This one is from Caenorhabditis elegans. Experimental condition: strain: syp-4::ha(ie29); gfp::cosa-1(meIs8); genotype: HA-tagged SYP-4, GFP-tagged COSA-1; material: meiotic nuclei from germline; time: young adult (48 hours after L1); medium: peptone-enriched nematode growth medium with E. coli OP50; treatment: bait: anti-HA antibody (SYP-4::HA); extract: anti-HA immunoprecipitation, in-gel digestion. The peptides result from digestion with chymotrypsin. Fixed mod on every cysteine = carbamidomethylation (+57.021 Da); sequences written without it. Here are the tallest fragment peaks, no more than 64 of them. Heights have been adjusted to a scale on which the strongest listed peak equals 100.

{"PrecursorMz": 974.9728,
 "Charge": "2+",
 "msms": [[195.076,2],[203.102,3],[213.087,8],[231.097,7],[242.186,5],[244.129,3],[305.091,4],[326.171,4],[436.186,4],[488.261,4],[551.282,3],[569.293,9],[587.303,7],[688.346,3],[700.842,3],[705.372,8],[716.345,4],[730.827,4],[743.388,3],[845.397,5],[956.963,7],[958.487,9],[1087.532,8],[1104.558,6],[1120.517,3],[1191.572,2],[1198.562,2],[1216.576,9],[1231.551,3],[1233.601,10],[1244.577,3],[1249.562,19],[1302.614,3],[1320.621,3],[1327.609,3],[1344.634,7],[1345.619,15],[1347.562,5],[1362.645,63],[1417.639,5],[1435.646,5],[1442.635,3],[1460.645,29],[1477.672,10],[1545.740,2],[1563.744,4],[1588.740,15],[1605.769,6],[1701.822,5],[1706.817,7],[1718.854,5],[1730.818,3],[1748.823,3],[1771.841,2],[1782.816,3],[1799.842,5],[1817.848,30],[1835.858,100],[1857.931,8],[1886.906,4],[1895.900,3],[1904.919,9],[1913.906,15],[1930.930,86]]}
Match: ETLKDEEENRRICGSL
How sure: 99%
Modifications: only the fixed ones; Elemental formula: C78H133N25O31S; Calculated mass: 1947.9320 Da; Error: -0.5 ppm; Matched intensity: 50%; Backbone bonds with an ion: 12 of 15; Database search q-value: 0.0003; Species: Caenorhabditis elegans; Measured neutral mass: 1947.931 Da
Peak labels:
  436.186 y4
  705.372 y6
  488.261 y8(2+)
  1104.558 y9
  1233.601 y10
  1362.645 y11
  1477.672 y12
  1605.769 y13
  1718.854 y14
  231.097 b2
  587.303 b5
  716.345 b6
  845.397 b7
  1244.577 b10
  700.842 b11(2+)
  1730.818 b14
  1817.848 b15
  688.346 y6-17
  958.487 y8-17
  1087.532 y9-17
  1216.576 y10-17
  1344.634 y11-18
  1345.619 y11-17
  1460.645 y12-17
  730.827 y12-17(2+)
  1588.740 y13-17
  1701.822 y14-17
  213.087 b2-18
  326.171 b3-18
  569.293 b5-18
  1799.842 b15-18
  203.102 a2
  242.186 int. LK
  244.129 int. KD
  305.091 int. CGS